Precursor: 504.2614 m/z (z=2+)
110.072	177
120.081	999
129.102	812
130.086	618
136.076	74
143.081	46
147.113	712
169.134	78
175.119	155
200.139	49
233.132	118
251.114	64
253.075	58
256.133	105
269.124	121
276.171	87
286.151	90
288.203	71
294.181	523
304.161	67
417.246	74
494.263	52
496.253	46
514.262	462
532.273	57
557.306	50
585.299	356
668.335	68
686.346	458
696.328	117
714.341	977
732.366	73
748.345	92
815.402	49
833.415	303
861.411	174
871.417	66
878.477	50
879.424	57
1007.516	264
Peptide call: ERIDAEFK, 0.99
Formula: C44H70N12O15 | Explained intensity: 82% | Cleavages seen: 6 of 7 | Order taken from the database: I3-D4
Ion assignments: 147.11 = y1 | 294.18 = y2 | 494.26 = y4 | 878.48 = y7 | 286.15 = b2 | 514.26 = b4 | 585.30 = b5 | 714.34 = b6 | 861.41 = b7 | 129.10 = y1-H2O | 130.09 = y1-NH3 | 276.17 = y2-H2O | 269.12 = b2-NH3 | 496.25 = b4-H2O | 696.33 = b6-H2O | 557.31 = a5 | 686.35 = a6 | 833.42 = a7 | 1007.52 = prec | 120.08 = immonium F

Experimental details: Organisms in this study: Spodoptera frugiperda and Trichoplusia ni. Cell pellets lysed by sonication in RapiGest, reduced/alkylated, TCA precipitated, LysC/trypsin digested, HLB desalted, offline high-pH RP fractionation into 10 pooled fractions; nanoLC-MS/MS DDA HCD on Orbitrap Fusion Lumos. Recorded for this sample: strain: Sf21; material: cells; extract: tryptic peptides, high pH reversed-phase prefractionated; method: MaxQuant Andromeda peak list, HCD FTMS. Digest: trypsin. Fragment m/z values are singly charged equivalents where a charge could be assigned, and as recorded otherwise.